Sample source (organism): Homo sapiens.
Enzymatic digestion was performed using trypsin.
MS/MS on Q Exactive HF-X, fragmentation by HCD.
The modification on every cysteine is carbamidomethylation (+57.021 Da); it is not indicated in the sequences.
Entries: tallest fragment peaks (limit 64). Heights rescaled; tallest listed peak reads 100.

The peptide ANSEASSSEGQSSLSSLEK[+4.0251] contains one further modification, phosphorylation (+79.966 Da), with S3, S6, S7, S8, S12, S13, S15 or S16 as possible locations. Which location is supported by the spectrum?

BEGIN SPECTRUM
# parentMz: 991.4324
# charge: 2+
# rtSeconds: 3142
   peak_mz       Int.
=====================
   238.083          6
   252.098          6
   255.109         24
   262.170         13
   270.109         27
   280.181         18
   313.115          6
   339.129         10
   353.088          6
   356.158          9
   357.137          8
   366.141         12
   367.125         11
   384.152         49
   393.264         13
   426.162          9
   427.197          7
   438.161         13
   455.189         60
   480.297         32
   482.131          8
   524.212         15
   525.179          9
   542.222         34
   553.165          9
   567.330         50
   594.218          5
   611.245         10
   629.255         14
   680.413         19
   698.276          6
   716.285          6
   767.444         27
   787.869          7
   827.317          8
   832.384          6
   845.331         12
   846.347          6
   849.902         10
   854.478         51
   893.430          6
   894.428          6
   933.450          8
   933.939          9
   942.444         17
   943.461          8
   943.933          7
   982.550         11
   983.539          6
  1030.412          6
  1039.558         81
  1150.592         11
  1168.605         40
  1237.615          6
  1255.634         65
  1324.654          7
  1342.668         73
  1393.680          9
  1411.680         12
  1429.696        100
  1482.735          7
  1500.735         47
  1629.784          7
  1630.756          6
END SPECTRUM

The modified site is S3, giving ANS[+79.9663]EASSSEGQSSLSSLEK[+4.0251]. The evidence from b5+ at 553.165, y14+ at 1429.696 and y15+ at 1500.735 fits S3 and not S6. The assignment to S3 agrees with y13+ at 1342.668, y14+ at 1429.696 and y15+ at 1500.735, while the assignment to S7 does not. A modification at S3 accounts for y12+ at 1255.634, y13+ at 1342.668 and y14+ at 1429.696, whereas one at S8 does not.

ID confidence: confident, 99%
Annotated peaks:
| m/z | ion |
|---|---|
| 280.181 | y2+ +EK[+4.0251] |
| 393.264 | y3+ +L |
| 480.297 | y4+ +S |
| 567.330 | y5+ +S |
| 680.413 | y6+ +L |
| 767.444 | y7+ +S |
| 854.478 | y8+ +S |
| 1039.558 | y10+ +GQ |
| 1168.605 | y11+ +E |
| 1255.634 | y12+ +S |
| 1342.668 | y13+ +S |
| 1429.696 | y14+ +S |
| 1500.735 | y15+ +A |
| 1629.784 | y16+ +E |
| 353.088 | b3+ +ANS[+79.9663] |
| 482.131 | b4+ +E |
| 553.165 | b5+ +A |
| 262.170 | y2-H2O+ |
| 1150.592 | y11-H2O+ |
| 1237.615 | y12-H2O+ |
| 1324.654 | y13-H2O+ |
| 1411.680 | y14-H2O+ |
| 1482.735 | y15-H2O+ |
| 849.902 | y17-H3PO4++ |
| 255.109 | b3-H3PO4+ |
| 384.152 | b4-H3PO4+ |
| 455.189 | b5-H3PO4+ |
| 542.222 | b6-H3PO4+ |
| 629.255 | b7-H3PO4+ |
| 716.285 | b8-H3PO4+ |
| 845.331 | b9-H3PO4+ |
| 1030.412 | b11-H3PO4+ |
| 942.444 | prec-H3PO4++ |